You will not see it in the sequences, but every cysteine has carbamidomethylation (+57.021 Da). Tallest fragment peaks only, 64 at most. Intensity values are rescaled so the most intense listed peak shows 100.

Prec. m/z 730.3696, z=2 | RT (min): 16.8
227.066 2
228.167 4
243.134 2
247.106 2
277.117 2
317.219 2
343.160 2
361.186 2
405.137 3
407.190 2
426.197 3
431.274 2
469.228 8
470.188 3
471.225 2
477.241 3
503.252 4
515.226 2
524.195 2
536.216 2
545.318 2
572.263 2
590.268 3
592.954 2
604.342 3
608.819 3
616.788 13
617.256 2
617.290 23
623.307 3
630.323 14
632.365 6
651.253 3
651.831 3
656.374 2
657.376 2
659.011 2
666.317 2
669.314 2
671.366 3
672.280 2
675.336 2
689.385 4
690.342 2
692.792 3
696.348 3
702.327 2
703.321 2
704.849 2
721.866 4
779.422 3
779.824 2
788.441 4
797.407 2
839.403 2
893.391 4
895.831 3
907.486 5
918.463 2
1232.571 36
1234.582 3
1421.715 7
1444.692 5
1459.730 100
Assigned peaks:
mz,ion
407.190,y3 +MEK
651.253,y5 +ED
893.391,y7 +EL
1232.571,y10 +PLE
616.788,y10²⁺
666.317,y11²⁺ +V
228.167,b2 +KV
721.866,parent-NH3²⁺
1459.730,parent
Likeliest peptide: KVPLEELEDMEK (strong)
Mods: none | Chemical formula: C63H106N14O23S | Calculated monoisotopic mass: 1458.7276 Da | Precursor mass error: -2.0 ppm | Intensity explained: 48% | Backbone bonds with an ion: 5 of 11 | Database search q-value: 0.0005 | Species: Saccharomyces cerevisiae | Precursor neutral mass: 1458.725 Da | Order not shown by the fragments: P3-E5, E6-L7, E8-D9, M10-K12

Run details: The sample was prepared from Saccharomyces cerevisiae. Sample details: strain: BY4741; material: isolated vacuoles; genotype: vps35 deletion; time: stationary phase. The protein sample was treated with trypsin for digestion. Instrument = timsTOF Pro.